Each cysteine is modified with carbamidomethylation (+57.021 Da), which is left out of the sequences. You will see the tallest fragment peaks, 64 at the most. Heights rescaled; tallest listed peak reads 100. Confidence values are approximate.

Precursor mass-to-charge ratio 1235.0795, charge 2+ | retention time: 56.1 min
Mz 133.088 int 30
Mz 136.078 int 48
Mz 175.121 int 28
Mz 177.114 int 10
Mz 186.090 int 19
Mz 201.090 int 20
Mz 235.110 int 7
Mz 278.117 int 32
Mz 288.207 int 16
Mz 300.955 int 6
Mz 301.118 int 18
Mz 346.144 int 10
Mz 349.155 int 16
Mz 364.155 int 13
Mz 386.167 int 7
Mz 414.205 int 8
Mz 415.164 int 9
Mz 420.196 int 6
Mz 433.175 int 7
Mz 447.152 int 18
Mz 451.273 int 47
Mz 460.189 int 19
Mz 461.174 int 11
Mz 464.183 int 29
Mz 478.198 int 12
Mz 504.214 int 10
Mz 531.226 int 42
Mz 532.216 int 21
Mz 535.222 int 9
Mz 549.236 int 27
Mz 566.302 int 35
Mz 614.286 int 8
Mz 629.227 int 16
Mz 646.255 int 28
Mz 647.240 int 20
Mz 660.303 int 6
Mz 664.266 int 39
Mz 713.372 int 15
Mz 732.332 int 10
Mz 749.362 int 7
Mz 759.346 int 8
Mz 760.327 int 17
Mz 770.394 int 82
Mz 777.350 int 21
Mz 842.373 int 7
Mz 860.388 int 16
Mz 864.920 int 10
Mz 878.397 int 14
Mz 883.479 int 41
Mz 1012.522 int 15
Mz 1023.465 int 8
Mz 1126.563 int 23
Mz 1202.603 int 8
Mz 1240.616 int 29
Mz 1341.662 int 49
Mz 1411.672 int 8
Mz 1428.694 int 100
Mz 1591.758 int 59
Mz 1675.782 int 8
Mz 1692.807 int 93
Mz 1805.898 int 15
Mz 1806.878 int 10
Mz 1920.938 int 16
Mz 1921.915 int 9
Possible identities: {"EAYNADITYSTNNELGFDYLR": "99%"}
Mods: none | Theoretical neutral mass: 2468.1132 Da | Error: +12.7 ppm | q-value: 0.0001 | Protein: Protein translocase subunit SecA (secA, A0AAW9JZ44) | Protein positions: 166-186 | Measured neutral mass: 2468.144 Da | Order not shown by the fragments: E1-A2
Fragment matches:
Mz 133.088 int 30 assignment n/a
Mz 136.078 int 48 assignment imm(Y)
Mz 175.121 int 28 assignment y1
Mz 177.114 int 10 assignment n/a
Mz 186.090 int 19 assignment internal NA
Mz 201.090 int 20 assignment b2
Mz 235.110 int 7 assignment internal AY
Mz 278.117 int 32 assignment internal YN
Mz 288.207 int 16 assignment y2
Mz 300.955 int 6 assignment n/a
Mz 301.118 int 18 assignment internal NAD
Mz 346.144 int 10 assignment b3-H2O
Mz 349.155 int 16 assignment internal AYN
Mz 364.155 int 13 assignment b3
Mz 386.167 int 7 assignment n/a
Mz 414.205 int 8 assignment internal NADI
Mz 415.164 int 9 assignment n/a
Mz 420.196 int 6 assignment internal AYNA
Mz 433.175 int 7 assignment n/a
Mz 447.152 int 18 assignment n/a
Mz 451.273 int 47 assignment y3
Mz 460.189 int 19 assignment b4-H2O
Mz 461.174 int 11 assignment b4-NH3
Mz 464.183 int 29 assignment internal YNAD
Mz 478.198 int 12 assignment b4
Mz 504.214 int 10 assignment n/a
Mz 531.226 int 42 assignment b5-H2O
Mz 532.216 int 21 assignment b5-NH3
Mz 535.222 int 9 assignment n/a
Mz 549.236 int 27 assignment b5
Mz 566.302 int 35 assignment y4
Mz 614.286 int 8 assignment n/a
Mz 629.227 int 16 assignment n/a
Mz 646.255 int 28 assignment b6-H2O
Mz 647.240 int 20 assignment b6-NH3
Mz 660.303 int 6 assignment n/a
Mz 664.266 int 39 assignment b6
Mz 713.372 int 15 assignment y5
Mz 732.332 int 10 assignment n/a
Mz 749.362 int 7 assignment n/a
Mz 759.346 int 8 assignment b7-H2O
Mz 760.327 int 17 assignment b7-NH3
Mz 770.394 int 82 assignment y6
Mz 777.350 int 21 assignment b7
Mz 842.373 int 7 assignment n/a
Mz 860.388 int 16 assignment b8-H2O
Mz 864.920 int 10 assignment n/a
Mz 878.397 int 14 assignment b8
Mz 883.479 int 41 assignment y7
Mz 1012.522 int 15 assignment y8
Mz 1023.465 int 8 assignment n/a
Mz 1126.563 int 23 assignment y9
Mz 1202.603 int 8 assignment n/a
Mz 1240.616 int 29 assignment y10
Mz 1341.662 int 49 assignment y11
Mz 1411.672 int 8 assignment y12-NH3
Mz 1428.694 int 100 assignment y12
Mz 1591.758 int 59 assignment y13
Mz 1675.782 int 8 assignment y14-NH3
Mz 1692.807 int 93 assignment y14
Mz 1805.898 int 15 assignment y15
Mz 1806.878 int 10 assignment n/a
Mz 1920.938 int 16 assignment y16
Mz 1921.915 int 9 assignment n/a

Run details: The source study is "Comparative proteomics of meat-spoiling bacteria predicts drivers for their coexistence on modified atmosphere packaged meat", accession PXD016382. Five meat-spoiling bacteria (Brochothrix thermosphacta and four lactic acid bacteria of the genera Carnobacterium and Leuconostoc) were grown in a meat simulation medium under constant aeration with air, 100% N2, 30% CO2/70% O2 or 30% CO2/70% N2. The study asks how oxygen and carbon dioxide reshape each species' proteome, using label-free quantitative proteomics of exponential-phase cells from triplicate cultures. The sample: material: bacterial cells; medium: meat simulation medium; time: exponential growth phase. Protease for the digest: trypsin. Instrument = Q Exactive HF-X; fragmentation = HCD.